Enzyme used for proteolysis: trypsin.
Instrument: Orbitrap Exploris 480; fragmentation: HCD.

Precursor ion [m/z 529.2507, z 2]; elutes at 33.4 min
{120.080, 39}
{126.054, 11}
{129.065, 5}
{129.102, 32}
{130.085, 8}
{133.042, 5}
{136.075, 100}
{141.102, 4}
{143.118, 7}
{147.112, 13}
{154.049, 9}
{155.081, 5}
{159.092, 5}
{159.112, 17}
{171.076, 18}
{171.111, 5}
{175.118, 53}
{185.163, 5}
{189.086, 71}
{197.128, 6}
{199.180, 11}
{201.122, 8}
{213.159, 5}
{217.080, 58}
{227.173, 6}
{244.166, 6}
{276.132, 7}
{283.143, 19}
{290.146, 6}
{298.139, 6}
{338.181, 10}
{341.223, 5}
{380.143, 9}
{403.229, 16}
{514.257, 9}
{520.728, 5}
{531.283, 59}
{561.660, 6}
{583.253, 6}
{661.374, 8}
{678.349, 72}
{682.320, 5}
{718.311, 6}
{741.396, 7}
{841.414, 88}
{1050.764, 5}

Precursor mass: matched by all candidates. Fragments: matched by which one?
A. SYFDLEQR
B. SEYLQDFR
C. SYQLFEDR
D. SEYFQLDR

Candidate D. Matched b and y ions by option: 1 for A, 6 for B, 2 for C and 8 for D.

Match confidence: very high
Assignments: 120.080 is F immonium | 136.075 is Y immonium | 175.118 is y1+ | 189.086 is a2+ | 217.080 is b2+ | 276.132 is internal-FQ | 290.146 is y2+ | 380.143 is b3+ | 403.229 is y3+ | 514.257 is y4-NH3+ | 520.728 is precursor-NH3++ | 531.283 is y4+ | 678.349 is y5+ | 841.414 is y6+